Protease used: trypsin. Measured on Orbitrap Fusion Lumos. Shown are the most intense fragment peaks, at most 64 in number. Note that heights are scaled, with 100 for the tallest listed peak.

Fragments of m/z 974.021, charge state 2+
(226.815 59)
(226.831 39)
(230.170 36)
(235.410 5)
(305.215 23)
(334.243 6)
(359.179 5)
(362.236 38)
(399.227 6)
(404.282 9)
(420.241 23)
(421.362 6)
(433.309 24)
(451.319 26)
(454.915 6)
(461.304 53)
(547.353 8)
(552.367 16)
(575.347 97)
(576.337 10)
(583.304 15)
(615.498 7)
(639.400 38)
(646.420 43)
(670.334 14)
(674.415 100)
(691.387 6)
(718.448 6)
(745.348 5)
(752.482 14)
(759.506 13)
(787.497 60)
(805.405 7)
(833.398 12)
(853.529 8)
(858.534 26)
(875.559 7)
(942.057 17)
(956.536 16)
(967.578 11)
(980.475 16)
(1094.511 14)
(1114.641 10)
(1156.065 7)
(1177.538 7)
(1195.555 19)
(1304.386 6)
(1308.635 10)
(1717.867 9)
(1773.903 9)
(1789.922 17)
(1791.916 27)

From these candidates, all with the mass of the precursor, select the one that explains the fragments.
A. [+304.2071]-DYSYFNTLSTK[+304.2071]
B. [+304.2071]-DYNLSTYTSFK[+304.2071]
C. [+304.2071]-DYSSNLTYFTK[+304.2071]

The answer is A, [+304.2071]-DYSYFNTLSTK[+304.2071]. The counts of b and y ions that match are 15 for A, 3 for B and 5 for C.

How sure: 0.99
Fragment matches: tag ion = 305.215, b1 = 420.241, y1-H2O = 433.309, y1 = 451.319, y2 = 552.367, b2 = 583.304, y3 = 639.400, b3 = 670.334, y4 = 752.482, a4 = 805.405, b4 = 833.398, y5 = 853.529, y6 = 967.578, b5 = 980.475, b6 = 1094.511, y7 = 1114.641, b7-H2O = 1177.538, b7 = 1195.555, b8 = 1308.635